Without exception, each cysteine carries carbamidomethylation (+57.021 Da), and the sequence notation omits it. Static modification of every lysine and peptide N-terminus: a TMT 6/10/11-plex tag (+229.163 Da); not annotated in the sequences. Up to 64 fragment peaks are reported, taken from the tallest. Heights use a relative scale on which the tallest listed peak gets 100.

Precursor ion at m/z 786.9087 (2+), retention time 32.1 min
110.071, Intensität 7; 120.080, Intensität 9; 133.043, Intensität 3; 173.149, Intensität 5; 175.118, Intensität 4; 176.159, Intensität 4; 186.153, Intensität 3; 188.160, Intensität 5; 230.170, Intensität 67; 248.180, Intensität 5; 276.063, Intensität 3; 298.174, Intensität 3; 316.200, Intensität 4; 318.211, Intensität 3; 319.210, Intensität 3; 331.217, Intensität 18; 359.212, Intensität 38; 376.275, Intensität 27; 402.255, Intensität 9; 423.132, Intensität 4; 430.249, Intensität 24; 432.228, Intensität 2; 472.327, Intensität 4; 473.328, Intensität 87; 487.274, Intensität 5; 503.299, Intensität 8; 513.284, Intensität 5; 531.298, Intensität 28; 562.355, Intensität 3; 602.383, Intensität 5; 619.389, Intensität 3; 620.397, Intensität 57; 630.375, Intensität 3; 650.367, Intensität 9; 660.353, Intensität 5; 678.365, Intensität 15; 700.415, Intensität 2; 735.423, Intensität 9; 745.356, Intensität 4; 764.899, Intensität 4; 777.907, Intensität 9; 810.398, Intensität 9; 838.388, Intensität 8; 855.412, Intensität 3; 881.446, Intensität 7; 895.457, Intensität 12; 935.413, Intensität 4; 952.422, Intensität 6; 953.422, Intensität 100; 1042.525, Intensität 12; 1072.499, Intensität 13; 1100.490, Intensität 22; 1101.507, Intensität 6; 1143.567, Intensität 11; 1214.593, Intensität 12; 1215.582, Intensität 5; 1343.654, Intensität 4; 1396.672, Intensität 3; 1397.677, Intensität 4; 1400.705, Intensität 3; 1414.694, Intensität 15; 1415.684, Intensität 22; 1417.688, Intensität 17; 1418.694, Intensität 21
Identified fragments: 376.275 y1, 473.328 y2, 620.397 y3, 735.423 y4, 895.457 y5, 1042.525 y6, 1143.567 y7, 359.212 b1, 430.249 b2, 531.298 b3, 678.365 b4, 838.388 b5, 953.422 b6, 1100.490 b7, 602.383 y3-H2O, 513.284 b3-H2O, 660.353 b4-H2O, 935.413 b6-H2O, 331.217 a1, 402.255 a2, 503.299 a3, 650.367 a4, 810.398 a5, 1072.499 a7, 777.907 p-H2O²⁺, 276.063 int(CD), 423.132 int(FCD), 120.080 imm F, 133.043 imm C(cam), 230.170 whole tag
Best match: EATFCDFPK - confident
Modified residues: only the fixed ones
Theoretical neutral mass: 1571.8060 Da
Precursor mass error: -2.0 ppm
Explained intensity: 76%
Bonds covered: 8 of 8
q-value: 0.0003
Neutral mass: 1571.803 Da
Cleavage: one end was not made by the enzyme
Order not fixed by the main ion series: none

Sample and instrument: Sampled organism(s): Homo sapiens. The study characterizes the vitreous proteome and phosphoproteome of patients with idiopathic epiretinal membrane, compared with patients with idiopathic macular hole as controls, to find fibrosis-related biomarkers and therapeutic targets. Samples were TMT-labelled and pooled, with parallel reaction monitoring used for verification. Sample conditions: material: vitreous humor. The protein sample was treated with trypsin for digestion. The fragmentation method was HCD, and the measurements were made on Orbitrap Exploris 480.